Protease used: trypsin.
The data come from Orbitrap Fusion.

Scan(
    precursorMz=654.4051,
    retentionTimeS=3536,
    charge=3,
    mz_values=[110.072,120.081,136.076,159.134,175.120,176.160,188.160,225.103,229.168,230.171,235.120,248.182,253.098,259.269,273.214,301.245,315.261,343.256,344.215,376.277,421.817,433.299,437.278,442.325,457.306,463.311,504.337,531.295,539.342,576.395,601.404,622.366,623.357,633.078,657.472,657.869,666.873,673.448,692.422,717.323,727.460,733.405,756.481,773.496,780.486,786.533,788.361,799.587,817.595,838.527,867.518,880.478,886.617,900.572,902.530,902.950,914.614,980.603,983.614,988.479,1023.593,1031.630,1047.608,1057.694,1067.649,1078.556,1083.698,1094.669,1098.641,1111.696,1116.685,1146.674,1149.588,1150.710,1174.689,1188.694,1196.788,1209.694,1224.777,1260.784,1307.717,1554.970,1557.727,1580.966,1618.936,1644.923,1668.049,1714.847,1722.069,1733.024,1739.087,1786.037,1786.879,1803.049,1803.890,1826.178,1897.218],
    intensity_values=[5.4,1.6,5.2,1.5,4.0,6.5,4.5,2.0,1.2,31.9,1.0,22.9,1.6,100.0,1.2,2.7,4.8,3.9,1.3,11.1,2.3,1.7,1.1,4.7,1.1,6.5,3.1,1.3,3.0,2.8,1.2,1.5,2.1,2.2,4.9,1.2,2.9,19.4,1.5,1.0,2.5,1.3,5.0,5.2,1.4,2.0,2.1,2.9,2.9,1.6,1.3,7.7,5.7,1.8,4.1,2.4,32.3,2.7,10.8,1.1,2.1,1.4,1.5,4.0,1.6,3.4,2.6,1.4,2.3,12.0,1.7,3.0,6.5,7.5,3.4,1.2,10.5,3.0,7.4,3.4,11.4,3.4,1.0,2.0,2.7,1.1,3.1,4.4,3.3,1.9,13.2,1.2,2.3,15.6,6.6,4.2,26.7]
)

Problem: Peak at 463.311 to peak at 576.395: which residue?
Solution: A gap of 113.084 fits leucine or isoleucine (L/I), residue mass 113.084.

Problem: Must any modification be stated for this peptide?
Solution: Yes. Present: a TMT 6/10/11-plex tag on the N-terminus, a TMT 6/10/11-plex tag on K3, oxidation on M5 and a TMT 6/10/11-plex tag on K11.

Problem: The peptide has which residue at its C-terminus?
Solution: K, lysine.

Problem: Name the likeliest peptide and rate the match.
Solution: [TMT6plex]-IVK[TMT6plex]DM[Oxidation]NLPLSK[TMT6plex]
ID confidence: 0.99

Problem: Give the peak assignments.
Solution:
intact tag: 230.171
a1: 315.261
b1: 343.256
y1: 376.277
b2: 442.325
y2: 463.311
y3: 576.395
precursor-CH4SO+++: 633.078
y4: 673.448
y5: 786.533
b3: 799.587
a4: 886.617
y6: 900.572
b4: 914.614
y7-CH4SO: 983.614
y7: 1047.608
y8-CH4SO: 1098.641
b6-CH4SO: 1111.696
b7-CH4SO: 1224.777
y10-CH4SO: 1554.970

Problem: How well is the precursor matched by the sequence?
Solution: Using the theoretical m/z of 654.4073, one obtains an error of -3.3 ppm.